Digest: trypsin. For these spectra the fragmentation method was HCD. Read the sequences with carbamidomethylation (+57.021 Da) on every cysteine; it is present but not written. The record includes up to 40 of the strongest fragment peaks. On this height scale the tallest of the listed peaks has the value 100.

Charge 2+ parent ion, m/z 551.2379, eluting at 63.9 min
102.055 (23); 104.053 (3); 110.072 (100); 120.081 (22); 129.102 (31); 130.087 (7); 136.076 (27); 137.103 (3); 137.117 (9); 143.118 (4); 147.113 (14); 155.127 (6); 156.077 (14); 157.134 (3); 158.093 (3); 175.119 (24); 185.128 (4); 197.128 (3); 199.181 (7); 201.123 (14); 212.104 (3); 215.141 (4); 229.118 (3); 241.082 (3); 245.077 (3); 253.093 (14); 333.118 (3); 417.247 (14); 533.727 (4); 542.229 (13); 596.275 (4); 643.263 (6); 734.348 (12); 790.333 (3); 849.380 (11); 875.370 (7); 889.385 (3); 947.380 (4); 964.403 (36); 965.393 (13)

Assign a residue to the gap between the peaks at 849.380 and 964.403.
The gap equals 115.023 and corresponds to asparagine (N) with deamidation, which has a residue mass of 115.027.

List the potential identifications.
HN[Deamidated]DMADLER - 0.99

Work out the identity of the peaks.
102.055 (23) E immonium; 104.053 (3) M immonium; 110.072 (100) H immonium; 120.081 (22) ?; 129.102 (31) ?; 130.087 (7) ?; 136.076 (27) ?; 137.103 (3) ?; 137.117 (9) ?; 143.118 (4) ?; 147.113 (14) ?; 155.127 (6) ?; 156.077 (14) ?; 157.134 (3) ?; 158.093 (3) y1-17; 175.119 (24) y1; 185.128 (4) ?; 197.128 (3) ?; 199.181 (7) ?; 201.123 (14) internal-DL-28; 212.104 (3) ?; 215.141 (4) ?; 229.118 (3) internal-DL; 241.082 (3) b4-18^2+; 245.077 (3) ?; 253.093 (14) b2; 333.118 (3) ?; 417.247 (14) y3; 533.727 (4) ?; 542.229 (13) precursor-18^2+; 596.275 (4) ?; 643.263 (6) ?; 734.348 (12) y6; 790.333 (3) ?; 849.380 (11) y7; 875.370 (7) ?; 889.385 (3) ?; 947.380 (4) y8-17; 964.403 (36) y8; 965.393 (13) ?

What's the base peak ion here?
For m/z 110.072, the assignment is H immonium: the immonium ion of histidine.

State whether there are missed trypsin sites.
Missed sites: 0.